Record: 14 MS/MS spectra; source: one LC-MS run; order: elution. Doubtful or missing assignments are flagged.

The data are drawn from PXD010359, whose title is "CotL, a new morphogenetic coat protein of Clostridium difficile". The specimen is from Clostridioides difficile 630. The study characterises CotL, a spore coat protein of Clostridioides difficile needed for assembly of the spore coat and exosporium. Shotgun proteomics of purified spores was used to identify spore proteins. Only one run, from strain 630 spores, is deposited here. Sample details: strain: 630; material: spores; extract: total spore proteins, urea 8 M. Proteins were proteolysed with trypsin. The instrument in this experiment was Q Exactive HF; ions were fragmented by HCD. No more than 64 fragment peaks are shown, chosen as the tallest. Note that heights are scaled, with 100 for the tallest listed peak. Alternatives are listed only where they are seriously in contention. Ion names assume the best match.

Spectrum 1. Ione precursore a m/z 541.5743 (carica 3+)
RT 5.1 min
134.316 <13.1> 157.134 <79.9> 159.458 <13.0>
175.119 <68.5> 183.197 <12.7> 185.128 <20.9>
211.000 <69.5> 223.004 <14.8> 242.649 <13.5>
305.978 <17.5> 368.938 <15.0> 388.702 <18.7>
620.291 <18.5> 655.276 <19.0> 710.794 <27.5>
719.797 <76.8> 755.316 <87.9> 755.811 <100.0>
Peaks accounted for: y1 +R = 175.119 | y5²⁺ = 388.702 | y9²⁺ = 655.276 | y10²⁺ +E = 719.797 | y11²⁺ +A = 755.316 | b2 +LA = 185.128 | y10-H2O²⁺ = 710.794 | a2 = 157.134 | y11²⁺ isotope = 755.811
Best hit: LAEEC[+57.0215]EDRH[+57.0215]NHR [doubtful, 35%]; or LAEEC[+57.0215]EDRHNH[+57.0215]R [doubtful, 35%]
Same sequence; the site is what is uncertain.

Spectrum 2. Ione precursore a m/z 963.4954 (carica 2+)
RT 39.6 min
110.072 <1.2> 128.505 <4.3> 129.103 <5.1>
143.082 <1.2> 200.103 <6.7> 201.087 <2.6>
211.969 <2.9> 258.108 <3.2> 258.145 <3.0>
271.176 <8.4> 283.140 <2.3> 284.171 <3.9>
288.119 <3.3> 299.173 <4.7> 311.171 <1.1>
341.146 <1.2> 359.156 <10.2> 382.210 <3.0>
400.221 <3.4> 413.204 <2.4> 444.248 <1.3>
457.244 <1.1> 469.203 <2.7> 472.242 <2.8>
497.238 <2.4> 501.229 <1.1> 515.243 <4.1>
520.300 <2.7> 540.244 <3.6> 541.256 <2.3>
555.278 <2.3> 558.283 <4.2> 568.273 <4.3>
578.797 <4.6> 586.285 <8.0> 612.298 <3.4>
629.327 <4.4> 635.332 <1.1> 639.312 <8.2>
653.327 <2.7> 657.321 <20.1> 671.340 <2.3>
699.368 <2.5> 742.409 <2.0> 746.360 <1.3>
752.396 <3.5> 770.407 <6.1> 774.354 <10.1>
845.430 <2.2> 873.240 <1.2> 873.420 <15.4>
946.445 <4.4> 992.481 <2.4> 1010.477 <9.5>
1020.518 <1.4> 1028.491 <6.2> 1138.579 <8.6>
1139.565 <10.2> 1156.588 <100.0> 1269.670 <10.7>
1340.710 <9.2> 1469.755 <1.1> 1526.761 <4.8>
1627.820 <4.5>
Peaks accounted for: y2 +HK = 284.171 | y4 +HV = 520.300 | y9 = 946.445 | y11 +PI = 1156.588 | y11²⁺ = 578.797 | y12 +I = 1269.670 | y12²⁺ = 635.332 | y13 +A = 1340.710 | y14 +E = 1469.755 | y15 +G = 1526.761 | y16 +T = 1627.820 | b2 +AA = 143.082 | b3 +G = 200.103 | b4 +V = 299.173 | b5 +T = 400.221 | b6 +G = 457.244 | b7 +E = 586.285 | b8 +A = 657.321 | b9 +I = 770.407 | y1-H2O = 129.103 | y11-H2O = 1138.579 | y11-NH3 = 1139.565 | b5-H2O = 382.210 | b7-H2O = 568.273 | b8-H2O = 639.312 | b9-H2O = 752.396 | a4 = 271.176 | a8 = 629.327 | a9 = 742.409 | int EA = 201.087 | int GEA = 258.108 | int GVT = 258.145 | int TGE = 288.119 | int TGEA = 359.156 | imm(H) = 110.072
Best hit: AAGVTGEAIPIN[-17.0265]GGTNHVHK [doubtful, 35%]; or AAGVTGEAIPINGGTN[-17.0265]HVHK [doubtful, 35%]
Same sequence; the site is what is uncertain.

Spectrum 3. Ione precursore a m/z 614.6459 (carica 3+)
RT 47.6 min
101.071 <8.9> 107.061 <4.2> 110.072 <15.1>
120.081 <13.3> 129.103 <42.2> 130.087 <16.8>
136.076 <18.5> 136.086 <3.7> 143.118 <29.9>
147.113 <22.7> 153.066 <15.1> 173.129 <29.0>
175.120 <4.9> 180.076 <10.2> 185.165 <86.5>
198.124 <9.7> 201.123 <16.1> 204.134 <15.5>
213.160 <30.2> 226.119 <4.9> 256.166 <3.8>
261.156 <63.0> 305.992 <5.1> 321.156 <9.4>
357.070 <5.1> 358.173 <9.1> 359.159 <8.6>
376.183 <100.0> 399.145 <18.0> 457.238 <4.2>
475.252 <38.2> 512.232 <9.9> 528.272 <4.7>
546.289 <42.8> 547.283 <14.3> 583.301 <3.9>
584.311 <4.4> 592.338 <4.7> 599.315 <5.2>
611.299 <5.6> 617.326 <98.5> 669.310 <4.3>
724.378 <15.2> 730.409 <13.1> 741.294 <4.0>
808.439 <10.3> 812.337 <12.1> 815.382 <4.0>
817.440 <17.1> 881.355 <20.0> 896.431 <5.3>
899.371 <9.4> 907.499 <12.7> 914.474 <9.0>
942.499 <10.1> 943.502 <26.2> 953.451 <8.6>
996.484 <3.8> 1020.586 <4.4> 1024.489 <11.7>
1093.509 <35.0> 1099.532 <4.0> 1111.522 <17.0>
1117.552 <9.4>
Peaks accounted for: y1 +K = 147.113 | y2 +G = 204.134 | y3 +G = 261.156 | y4 +D = 376.183 | y5 +V = 475.252 | y6 +A = 546.289 | y7 +A = 617.326 | y8 +I = 730.409 | y9 +S = 817.440 | y13 = 1117.552 | b2 +IV = 213.160 | b5 +TC[+57.0215]H = 611.299 | b6 +L = 724.378 | b8 +GN[+0.9840] = 896.431 | b9 +G = 953.451 | b10 +A = 1024.489 | b11 +S = 1111.522 | y1-H2O = 129.103 | y1-NH3 = 130.087 | y4-H2O = 358.173 | y4-NH3 = 359.159 | y5-H2O = 457.238 | y7-H2O = 599.315 | y13-H2O = 1099.532 | b11-H2O = 1093.509 | a2 = 185.165 | a5 = 583.301 | int VT-CO = 173.129 | int VT = 201.123 | int IAA = 256.166 | int TC[+57.0215]H = 399.145 | int TC[+57.0215]HL = 512.232 | imm(H) = 110.072
Best hit: IVTC[+57.0215]HLGN[+0.9840]GASIAAVDGGK picked at isotope +1 [fairly confident, 90%]
PTMs: carbamidomethylation on C4 and deamidation on N8
Residues the ladder does not order: I1-V2, T3-H5, G7-N8

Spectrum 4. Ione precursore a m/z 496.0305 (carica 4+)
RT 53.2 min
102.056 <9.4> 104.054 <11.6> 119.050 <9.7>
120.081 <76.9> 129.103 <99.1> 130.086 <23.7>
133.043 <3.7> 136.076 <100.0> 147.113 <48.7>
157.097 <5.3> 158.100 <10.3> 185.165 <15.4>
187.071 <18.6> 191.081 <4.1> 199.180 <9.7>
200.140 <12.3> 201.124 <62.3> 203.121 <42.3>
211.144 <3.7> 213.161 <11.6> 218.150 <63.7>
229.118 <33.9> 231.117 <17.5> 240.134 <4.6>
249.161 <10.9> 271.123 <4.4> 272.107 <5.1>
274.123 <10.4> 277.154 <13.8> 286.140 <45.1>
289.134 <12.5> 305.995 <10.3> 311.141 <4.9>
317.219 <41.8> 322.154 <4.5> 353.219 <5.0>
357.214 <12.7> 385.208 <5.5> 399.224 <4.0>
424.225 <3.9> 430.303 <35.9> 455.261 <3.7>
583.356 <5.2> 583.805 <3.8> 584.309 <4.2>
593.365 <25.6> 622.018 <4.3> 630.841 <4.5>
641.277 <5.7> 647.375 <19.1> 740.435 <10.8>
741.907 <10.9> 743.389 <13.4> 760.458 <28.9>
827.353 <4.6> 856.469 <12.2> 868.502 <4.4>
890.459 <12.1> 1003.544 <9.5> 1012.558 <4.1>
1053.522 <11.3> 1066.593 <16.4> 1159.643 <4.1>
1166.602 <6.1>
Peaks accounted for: y1 +K = 147.113 | y2 +A = 218.150 | y3 +V = 317.219 | y4 +I = 430.303 | y5 +Y = 593.365 | y6 +F = 740.435 | y8 +GA = 868.502 | y10 +PT = 1066.593 | y13²⁺ +C[+57.0215]KK = 741.907 | b2 +VE = 229.118 | b3 +G = 286.140 | b4 +V = 385.208 | y1-H2O = 129.103 | y1-NH3 = 130.086 | y2-H2O = 200.140 | a2 = 201.124 | a4 = 357.214 | int GV = 157.097 | int VI-CO = 185.165 | int EG = 187.071 | int VI = 213.161 | int YI-CO = 249.161 | int IC[+57.0215] = 274.123 | int YI = 277.154 | int C[+57.0215]K = 289.134 | int FY = 311.141 | int EGVI = 399.224 | int FYI = 424.225 | imm(E) = 102.056 | imm(F) = 120.081 | imm(C(cam)) = 133.043 | imm(Y) = 136.076
Best hit: VEGVIC[+57.0215]KKPTGAFYIVAK picked at isotope +1 [confident, 99%]
PTMs: carbamidomethylation on C6
Residues the ladder does not order: V1-E2, C6-K8, P9-T10, G11-A12

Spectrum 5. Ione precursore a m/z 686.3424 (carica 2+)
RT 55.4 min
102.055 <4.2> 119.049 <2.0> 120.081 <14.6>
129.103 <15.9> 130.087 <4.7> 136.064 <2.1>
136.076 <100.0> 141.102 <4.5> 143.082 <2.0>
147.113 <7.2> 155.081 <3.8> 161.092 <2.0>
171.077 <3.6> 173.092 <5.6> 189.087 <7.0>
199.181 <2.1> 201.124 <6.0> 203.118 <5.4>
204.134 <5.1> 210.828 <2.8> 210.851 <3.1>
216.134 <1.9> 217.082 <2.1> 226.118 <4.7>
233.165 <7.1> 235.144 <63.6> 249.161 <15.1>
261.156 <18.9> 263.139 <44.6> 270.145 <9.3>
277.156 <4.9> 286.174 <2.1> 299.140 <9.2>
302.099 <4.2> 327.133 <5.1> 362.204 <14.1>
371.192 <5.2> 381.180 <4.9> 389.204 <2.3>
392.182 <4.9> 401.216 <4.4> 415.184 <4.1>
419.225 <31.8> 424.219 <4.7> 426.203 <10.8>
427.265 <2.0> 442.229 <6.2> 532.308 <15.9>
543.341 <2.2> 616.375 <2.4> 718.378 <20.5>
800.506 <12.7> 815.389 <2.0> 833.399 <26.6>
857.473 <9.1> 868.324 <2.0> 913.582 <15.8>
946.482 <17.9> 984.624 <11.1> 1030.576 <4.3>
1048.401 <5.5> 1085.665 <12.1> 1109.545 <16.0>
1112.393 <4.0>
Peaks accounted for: none made
Best hit: unassigned

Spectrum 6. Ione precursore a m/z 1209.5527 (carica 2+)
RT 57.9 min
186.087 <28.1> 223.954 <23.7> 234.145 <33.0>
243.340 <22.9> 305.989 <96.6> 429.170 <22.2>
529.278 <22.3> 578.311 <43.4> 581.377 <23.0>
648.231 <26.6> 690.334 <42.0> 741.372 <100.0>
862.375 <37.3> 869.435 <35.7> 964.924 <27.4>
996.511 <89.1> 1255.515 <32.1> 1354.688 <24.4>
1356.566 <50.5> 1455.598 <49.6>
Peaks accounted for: y2 +SK = 234.145 | y6 = 578.311 | y7 +Y = 741.372 | y8 +Q = 869.435 | b4 = 429.170
Best hit: ENANIN[+0.9840]GNTAM[+15.9949]GTMLQYGSTVSK [tentative, 40%]; or ENANINGNTAM[+15.9949]GTMLQYGSTVSK picked at isotope +1 [doubtful, 10%]; or ENANINGN[+0.9840]TAM[+15.9949]GTMLQYGSTVSK [doubtful, 10%]
The 1 Da shift has two readings: isotope or deamidation.

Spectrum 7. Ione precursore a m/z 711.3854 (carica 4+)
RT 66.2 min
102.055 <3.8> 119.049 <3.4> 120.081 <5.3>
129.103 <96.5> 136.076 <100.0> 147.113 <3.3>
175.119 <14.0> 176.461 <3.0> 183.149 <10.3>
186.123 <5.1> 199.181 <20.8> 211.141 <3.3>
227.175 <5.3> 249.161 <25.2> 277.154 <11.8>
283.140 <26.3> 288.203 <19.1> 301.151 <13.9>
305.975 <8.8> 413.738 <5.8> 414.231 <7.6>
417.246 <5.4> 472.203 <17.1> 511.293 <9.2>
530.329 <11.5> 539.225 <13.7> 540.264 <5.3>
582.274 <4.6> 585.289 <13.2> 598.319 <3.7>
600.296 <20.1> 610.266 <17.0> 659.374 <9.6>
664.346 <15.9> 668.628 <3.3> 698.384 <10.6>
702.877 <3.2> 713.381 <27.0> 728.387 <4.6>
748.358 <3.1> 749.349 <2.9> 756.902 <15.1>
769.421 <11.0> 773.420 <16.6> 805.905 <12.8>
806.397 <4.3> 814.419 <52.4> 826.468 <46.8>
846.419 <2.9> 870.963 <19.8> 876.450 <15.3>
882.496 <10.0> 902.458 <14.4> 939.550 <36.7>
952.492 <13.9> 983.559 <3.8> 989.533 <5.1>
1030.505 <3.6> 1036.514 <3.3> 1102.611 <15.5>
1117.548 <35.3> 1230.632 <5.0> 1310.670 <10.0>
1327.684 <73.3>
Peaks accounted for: y1 +R = 175.119 | y2 +L = 288.203 | y3 +E = 417.246 | y4 +I = 530.329 | y5 +E = 659.374 | y6 +N = 773.420 | y7 +E = 902.458 | y9 +SQ = 1117.548 | y10 +I = 1230.632 | y11 +P = 1327.684 | y11²⁺ = 664.346 | y12²⁺ +K = 728.387 | y13²⁺ +G = 756.902 | y14²⁺ +N[+0.9840] = 814.419 | y15²⁺ +I = 870.963 | y16²⁺ +Y = 952.492 | b2 +LI = 227.175 | b8 = 826.468 | b8²⁺ = 413.738 | b9 +I = 939.550 | b10 +Y = 1102.611 | y11-NH3 = 1310.670 | y14-NH3²⁺ = 805.905 | a2 = 199.181 | int GK = 186.123 | int IY-CO = 249.161 | int IY = 277.154 | int N[+0.9840]GK = 301.151 | int KPTS = 414.231 | int PTSGE = 472.203 | int PTSGEI = 585.289 | imm(E) = 102.055 | imm(Y) = 136.076
Best hit: LIKPTSGEIYIN[+0.9840]GKPISQENEIELR [confident, 99%]
PTMs: deamidation on N12
Residues the ladder does not order: K3-E8, S17-Q18

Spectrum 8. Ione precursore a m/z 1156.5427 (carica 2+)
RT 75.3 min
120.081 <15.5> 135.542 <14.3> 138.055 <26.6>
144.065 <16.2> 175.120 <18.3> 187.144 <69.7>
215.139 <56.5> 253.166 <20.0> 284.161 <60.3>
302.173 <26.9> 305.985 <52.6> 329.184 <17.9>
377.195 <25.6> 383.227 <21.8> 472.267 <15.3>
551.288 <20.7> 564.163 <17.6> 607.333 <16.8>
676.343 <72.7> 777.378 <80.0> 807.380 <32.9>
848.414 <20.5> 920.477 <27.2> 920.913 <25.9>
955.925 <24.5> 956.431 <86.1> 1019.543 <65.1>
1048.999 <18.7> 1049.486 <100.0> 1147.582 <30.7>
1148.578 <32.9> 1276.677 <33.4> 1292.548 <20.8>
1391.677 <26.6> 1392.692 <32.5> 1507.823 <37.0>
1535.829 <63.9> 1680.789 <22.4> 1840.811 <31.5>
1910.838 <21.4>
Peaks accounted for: y1 +R = 175.120 | y3 +MA = 377.195 | y6 +AVE = 676.343 | y7 +M = 807.380 | y8 +L = 920.477 | y9 +V = 1019.543 | y10 +E = 1148.578 | y11 +K = 1276.677 | y12 +D = 1391.677 | y14 +C[+57.0215]Q[+0.9840] = 1680.789 | y15 +C[+57.0215] = 1840.811 | y15²⁺ = 920.913 | y16²⁺ +A = 956.431 | y18²⁺ +SV = 1049.486 | b2 +TI = 215.139 | b3 +S = 302.173 | b5 +VA = 472.267 | b3-H2O = 284.161 | b4-H2O = 383.227 | a2 = 187.144
Best hit: TISVAC[+57.0215]C[+57.0215]Q[+0.9840]DKEVLMAVEMAR [leaning, 65%]

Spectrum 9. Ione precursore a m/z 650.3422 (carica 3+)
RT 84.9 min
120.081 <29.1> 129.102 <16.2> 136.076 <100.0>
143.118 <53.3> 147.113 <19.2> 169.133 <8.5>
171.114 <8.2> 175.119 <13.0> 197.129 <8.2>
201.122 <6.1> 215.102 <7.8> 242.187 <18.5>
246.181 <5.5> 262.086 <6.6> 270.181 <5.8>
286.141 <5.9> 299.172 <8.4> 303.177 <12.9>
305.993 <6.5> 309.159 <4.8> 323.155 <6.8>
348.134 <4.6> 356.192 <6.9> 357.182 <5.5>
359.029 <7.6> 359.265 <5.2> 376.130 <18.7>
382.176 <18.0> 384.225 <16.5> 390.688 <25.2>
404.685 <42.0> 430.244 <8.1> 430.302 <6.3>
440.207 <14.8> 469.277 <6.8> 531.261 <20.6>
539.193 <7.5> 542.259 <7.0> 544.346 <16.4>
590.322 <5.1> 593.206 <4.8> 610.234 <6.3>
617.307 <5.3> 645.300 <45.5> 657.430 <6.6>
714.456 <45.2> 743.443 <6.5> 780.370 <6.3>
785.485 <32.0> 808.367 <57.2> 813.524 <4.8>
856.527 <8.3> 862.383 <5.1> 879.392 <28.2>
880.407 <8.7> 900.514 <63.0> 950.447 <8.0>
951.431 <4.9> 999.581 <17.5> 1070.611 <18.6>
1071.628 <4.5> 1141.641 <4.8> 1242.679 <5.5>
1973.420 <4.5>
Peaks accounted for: y1 +K = 147.113 | y2 +V = 246.181 | y3 +L = 359.265 | y4 +A = 430.302 | y5 +N = 544.346 | y6 +I = 657.430 | y7 +G = 714.456 | y8 +A = 785.485 | y9 +D = 900.514 | y10 +V = 999.581 | y11 +A = 1070.611 | y12 +A = 1141.641 | b1 +[+57.0215]-I = 171.114 | b2 +V = 270.181 | b3 +N = 384.225 | b4 +M[+15.9949] = 531.261 | b5 +N = 645.300 | b6 +Y = 808.367 | b7 +A = 879.392 | b8 +A = 950.447 | y1-H2O = 129.102 | b7-NH3 = 862.383 | a1 = 143.118 | a2 = 242.187 | a5 = 617.307 | a6 = 780.370 | int VD = 215.102 | int NM[+15.9949] = 262.086 | int AVD = 286.141 | int INA = 299.172 | int AGIN = 356.192 | int NM[+15.9949]N = 376.130 | int NM[+15.9949]NY = 539.193 | imm(Y) = 136.076
Best hit: [+57.0215]-IVNM[+15.9949]NYAAVDAGINALVK [fairly confident, 85%]
PTMs: carbamidomethylation on the N-terminus and oxidation on M4
Residues the ladder does not order: none

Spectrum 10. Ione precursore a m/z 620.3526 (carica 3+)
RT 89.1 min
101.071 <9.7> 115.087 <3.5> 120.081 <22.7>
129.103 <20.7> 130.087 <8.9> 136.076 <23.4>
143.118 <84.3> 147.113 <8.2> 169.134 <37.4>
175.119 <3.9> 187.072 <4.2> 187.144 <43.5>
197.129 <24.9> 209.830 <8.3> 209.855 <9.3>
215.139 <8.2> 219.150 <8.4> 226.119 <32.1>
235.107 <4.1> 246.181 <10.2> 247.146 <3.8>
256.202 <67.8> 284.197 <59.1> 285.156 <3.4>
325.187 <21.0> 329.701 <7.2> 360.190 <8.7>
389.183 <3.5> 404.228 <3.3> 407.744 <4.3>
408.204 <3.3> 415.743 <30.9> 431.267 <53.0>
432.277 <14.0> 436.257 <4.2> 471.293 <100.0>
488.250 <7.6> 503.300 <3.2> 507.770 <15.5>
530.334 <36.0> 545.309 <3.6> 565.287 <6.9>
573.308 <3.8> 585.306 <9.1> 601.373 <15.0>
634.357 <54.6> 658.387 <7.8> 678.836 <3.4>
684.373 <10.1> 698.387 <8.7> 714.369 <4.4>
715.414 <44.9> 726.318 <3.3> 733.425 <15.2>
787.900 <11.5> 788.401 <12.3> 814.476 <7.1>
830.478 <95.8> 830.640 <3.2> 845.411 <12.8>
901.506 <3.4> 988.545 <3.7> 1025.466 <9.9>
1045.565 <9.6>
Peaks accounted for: y1 +K = 147.113 | y2 +V = 246.181 | y4 +PQ = 471.293 | y5 +Y = 634.357 | y6 +V = 733.425 | y7 +P = 830.478 | y7²⁺ = 415.743 | y8 +A = 901.506 | y9 +S = 988.545 | y10 +G = 1045.565 | b2 +[+57.0215]-IL = 284.197 | b3 +F = 431.267 | b4 +V = 530.334 | b5 +A = 601.373 | b6 +G = 658.387 | b7 +G = 715.414 | b8 +V = 814.476 | y1-H2O = 129.103 | y1-NH3 = 130.087 | a1 = 143.118 | a2 = 256.202 | int PV-CO = 169.134 | int PV = 197.129 | int FV-CO = 219.150 | int PQ = 226.119 | int FV = 247.146 | int VAGG = 285.156 | int PQV = 325.187 | int PVY = 360.190 | int YPQ = 389.183 | int VYPQ = 488.250 | int PVYPQ = 585.306 | int PVYPQV = 684.373 | imm(Q) = 101.071 | imm(F) = 120.081 | imm(Y) = 136.076
Best hit: [+57.0215]-ILFVAGGVGSAPVYPQVK [leaning, 75%]

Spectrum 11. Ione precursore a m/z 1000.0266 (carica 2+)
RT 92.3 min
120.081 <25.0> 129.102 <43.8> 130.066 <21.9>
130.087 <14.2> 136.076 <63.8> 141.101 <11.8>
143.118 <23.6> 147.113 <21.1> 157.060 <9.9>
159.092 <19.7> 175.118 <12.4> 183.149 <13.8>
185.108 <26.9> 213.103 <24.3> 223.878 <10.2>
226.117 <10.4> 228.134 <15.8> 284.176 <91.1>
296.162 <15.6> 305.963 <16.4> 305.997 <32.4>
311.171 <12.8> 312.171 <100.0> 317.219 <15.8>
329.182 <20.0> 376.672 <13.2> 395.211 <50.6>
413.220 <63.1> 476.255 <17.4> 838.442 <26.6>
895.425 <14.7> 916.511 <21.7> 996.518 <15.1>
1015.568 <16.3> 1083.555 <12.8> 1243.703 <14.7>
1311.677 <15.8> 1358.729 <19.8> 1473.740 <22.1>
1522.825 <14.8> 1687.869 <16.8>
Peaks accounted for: y1 +K = 147.113 | y3 +GL = 317.219 | y8 = 916.511 | y9 +V = 1015.568 | y11 +LD = 1243.703 | y12 +D = 1358.729 | y13 +D = 1473.740 | y15 +TI = 1687.869 | b2 +[+26.0157]-VW = 312.171 | b3 +T = 413.220 | b9 = 1083.555 | y1-H2O = 129.102 | y1-NH3 = 130.087 | b3-H2O = 395.211 | a2 = 284.176 | imm(W) = 159.092
Best hit: [+26.0157]-VWTIDDLDVNKEEVGLK [leaning, 80%]

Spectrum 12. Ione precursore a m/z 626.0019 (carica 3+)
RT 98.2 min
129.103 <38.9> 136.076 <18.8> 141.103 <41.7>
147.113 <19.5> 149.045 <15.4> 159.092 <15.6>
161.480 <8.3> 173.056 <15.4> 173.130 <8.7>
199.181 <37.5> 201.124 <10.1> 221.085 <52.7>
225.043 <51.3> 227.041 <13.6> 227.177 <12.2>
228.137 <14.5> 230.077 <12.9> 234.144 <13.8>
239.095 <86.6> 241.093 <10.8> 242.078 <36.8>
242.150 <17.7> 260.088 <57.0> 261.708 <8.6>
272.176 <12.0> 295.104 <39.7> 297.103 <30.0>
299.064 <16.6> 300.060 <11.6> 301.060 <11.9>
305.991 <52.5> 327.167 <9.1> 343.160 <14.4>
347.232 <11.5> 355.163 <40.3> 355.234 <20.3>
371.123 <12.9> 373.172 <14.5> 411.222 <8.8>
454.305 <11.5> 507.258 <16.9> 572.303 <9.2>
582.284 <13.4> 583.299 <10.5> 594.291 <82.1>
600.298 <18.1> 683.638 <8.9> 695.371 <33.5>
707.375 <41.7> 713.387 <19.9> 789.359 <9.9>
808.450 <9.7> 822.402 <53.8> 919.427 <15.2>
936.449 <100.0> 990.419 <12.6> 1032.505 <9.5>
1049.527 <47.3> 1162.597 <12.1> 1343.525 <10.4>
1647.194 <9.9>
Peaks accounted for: y1 +K = 147.113 | y3 +TV = 347.232 | y4 +C[+57.0215] = 507.258 | y5 +S = 594.291 | y6 +L = 707.375 | y7 +D = 822.402 | y8 +N = 936.449 | y9 +I = 1049.527 | y15²⁺ = 808.450 | b2 +DG = 173.056 | b3 +S = 260.088 | b4 +L = 373.172 | b7 +VGA = 600.298 | b8 +I = 713.387 | y1-H2O = 129.103 | y9-NH3 = 1032.505 | b3-H2O = 242.078 | b4-H2O = 355.163 | b7-H2O = 582.284 | b8-H2O = 695.371 | a7 = 572.303 | int SL-CO = 173.130 | int IL-CO = 199.181 | int SL = 201.124 | int IL = 227.177 | int ND = 230.077 | int GAI = 242.150 | int IND = 343.160 | int GAIL = 355.234 | int ILIN = 454.305
Best hit: DGSLVGAILINDLSC[+57.0215]TVK picked at isotope +1 [confident, 99%]
PTMs: carbamidomethylation on C15
Residues the ladder does not order: D1-G2, V5-A7, T16-V17

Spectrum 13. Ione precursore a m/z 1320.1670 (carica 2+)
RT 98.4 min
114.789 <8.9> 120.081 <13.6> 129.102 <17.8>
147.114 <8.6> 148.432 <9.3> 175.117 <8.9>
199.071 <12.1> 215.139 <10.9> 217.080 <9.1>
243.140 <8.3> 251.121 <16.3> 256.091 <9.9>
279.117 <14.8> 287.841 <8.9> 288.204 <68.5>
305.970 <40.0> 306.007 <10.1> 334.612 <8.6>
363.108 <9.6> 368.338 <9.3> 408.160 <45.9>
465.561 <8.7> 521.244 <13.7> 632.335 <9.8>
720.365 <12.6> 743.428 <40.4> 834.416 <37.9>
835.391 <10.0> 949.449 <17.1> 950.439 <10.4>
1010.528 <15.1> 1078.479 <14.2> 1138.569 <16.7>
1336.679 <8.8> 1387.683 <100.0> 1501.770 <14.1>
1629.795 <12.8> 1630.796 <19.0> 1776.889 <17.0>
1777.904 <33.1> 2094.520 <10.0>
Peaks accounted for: y1 +R = 175.117 | y2 +L = 288.204 | y6 = 720.365 | y7 +N = 834.416 | y8 +D = 949.449 | y9 +E = 1078.479 | y12 +PVI = 1387.683 | y14 +EI = 1629.795 | y15 +F = 1776.889 | b2 +FM = 279.117 | b3 +E = 408.160 | b4 +I = 521.244 | b9 = 1138.569 | a2 = 251.121 | imm(F) = 120.081 | y14 isotope = 1630.796 | y15 isotope = 1777.904
Best hit: FMEIVNKFEIPVIEDNPYGDLR picked at isotope +1 [confident, 99%]
PTMs: none
Residues the ladder does not order: F1-M2, V5-K7, P11-I13, P17-D20

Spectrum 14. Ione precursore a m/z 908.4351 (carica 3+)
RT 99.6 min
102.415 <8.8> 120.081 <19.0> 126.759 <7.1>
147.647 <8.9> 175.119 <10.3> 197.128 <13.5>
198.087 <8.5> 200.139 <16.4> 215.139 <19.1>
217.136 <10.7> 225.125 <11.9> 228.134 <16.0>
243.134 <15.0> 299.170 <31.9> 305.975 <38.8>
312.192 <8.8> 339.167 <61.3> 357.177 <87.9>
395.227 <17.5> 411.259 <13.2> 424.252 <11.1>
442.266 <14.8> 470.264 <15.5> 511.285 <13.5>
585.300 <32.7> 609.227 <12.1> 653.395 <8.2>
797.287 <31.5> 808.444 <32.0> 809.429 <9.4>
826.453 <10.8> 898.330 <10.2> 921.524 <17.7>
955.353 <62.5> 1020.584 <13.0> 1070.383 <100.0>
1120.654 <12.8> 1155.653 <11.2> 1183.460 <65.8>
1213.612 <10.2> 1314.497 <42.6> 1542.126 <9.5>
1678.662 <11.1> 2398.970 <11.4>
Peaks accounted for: y1 +R = 175.119 | y5 = 609.227 | y7 +GM = 797.287 | y8 +T = 898.330 | y9 +G = 955.353 | y10 +D = 1070.383 | y11 +I = 1183.460 | y12 +M = 1314.497 | b2 +EL = 243.134 | b3 +N = 357.177 | b4 +I = 470.264 | b2-H2O = 225.125 | b3-H2O = 339.167 | a2 = 215.139 | a4 = 442.266 | int LN-CO = 200.139 | int LN = 228.134 | int IPT = 312.192 | int PTIV = 411.259
Best hit: ELNIPTIVSLN[+0.9840]TIMIDGTGMC[+57.0215]GGC[+57.0215]R [leaning, 70%]; or ELNIPTIVSLNTIMIDGTGMC[+57.0215]GGC[+57.0215]R picked at isotope +1 [doubtful, 20%]
The 1 Da shift has two readings: isotope or deamidation.